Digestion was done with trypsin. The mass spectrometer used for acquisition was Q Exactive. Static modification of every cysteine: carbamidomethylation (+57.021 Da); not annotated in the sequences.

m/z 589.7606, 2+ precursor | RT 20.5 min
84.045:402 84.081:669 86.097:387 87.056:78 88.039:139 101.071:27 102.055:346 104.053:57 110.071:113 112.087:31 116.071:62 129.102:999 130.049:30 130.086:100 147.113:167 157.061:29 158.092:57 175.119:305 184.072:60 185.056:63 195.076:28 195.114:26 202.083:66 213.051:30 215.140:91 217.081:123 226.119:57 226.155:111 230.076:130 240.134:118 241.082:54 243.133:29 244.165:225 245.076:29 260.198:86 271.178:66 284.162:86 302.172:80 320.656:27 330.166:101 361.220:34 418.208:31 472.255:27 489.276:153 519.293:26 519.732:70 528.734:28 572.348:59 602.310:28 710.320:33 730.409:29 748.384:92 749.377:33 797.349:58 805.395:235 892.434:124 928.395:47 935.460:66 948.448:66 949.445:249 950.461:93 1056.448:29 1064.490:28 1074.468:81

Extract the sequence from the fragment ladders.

The precursor, m/z 589.7606 with charge state 2+, has neutral mass 1177.507 Da.

y ladder, read from the C-terminal end, beginning with water plus a proton (19.018):
y1 175.119: +156.101 = R
y3 361.220: +186.101 = a gap (could be S + V, in either order)
y4 489.276: +128.056 = Q
y6 748.384: +259.108 = a gap (could be C(+57.02) + V, or M + Q, in either order)
y7 805.395: +57.011 = G
y8 892.434: +87.039 = S
y9 949.445: +57.011 = G
y10 1064.490: +115.045 = D
Final y -> MH+: 114.02 = N

These steps get as far as NDGSG[259.108 Da]Q[186.101 Da]R, leaving the gaps open.

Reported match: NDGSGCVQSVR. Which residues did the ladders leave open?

259.108 = C[Carbamidomethyl]V (calculated 259.099)
186.101 = SV (calculated 186.100)
Whole peptide: calculated 1177.515 Da, measured 1177.507.

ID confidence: 90%
Identified fragments: imm. Q-NH3 = 84.045, a1 = 87.056, imm. D = 88.039, imm. Q = 101.071, imm. R-NH3 = 112.087, y1-NH3 = 158.092, y1 = 175.119, a2 = 202.083, b2-NH3 = 213.051, b2 = 230.076, y3 = 361.220, y4-NH3 = 472.255, y4 = 489.276, y6 = 748.384, y7 = 805.395, y8 = 892.434, y9 = 949.445, y10 = 1064.490